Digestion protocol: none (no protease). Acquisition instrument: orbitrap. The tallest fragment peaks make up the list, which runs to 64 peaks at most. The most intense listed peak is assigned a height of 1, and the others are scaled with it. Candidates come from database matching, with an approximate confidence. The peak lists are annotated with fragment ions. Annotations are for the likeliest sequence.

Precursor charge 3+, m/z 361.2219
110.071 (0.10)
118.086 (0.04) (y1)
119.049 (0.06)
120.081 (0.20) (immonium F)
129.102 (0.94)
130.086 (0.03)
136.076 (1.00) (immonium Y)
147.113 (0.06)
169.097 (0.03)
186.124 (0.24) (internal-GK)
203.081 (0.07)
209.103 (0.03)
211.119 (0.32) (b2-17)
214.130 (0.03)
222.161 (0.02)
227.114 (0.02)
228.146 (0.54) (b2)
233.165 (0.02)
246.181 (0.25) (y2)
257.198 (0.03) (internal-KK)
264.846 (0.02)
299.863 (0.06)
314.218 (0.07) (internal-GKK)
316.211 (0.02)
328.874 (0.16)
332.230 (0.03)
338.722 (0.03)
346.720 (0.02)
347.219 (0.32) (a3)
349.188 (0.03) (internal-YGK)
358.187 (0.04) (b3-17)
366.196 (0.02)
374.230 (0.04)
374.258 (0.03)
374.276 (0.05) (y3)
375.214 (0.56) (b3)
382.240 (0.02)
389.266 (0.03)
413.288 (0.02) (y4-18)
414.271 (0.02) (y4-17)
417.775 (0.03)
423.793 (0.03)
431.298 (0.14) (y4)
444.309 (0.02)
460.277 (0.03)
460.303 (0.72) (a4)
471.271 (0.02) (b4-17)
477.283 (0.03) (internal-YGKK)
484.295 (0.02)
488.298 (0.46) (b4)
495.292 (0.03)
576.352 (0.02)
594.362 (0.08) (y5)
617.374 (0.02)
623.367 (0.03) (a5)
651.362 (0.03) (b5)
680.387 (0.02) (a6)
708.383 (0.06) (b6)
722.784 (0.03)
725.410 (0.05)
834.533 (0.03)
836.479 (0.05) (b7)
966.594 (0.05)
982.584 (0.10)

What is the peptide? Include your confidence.
ARFLYGKKV 0.99

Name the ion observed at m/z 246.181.
m/z 246.181, ion y2, the last 2 residues (KV), charge 1+.

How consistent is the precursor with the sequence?
theoretical_mz=361.2221; error=-0.5 ppm.

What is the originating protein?
Complement C3 (C3, P01024), residues 257 to 265.

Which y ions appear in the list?
y1, y2, y3, y4 and y5.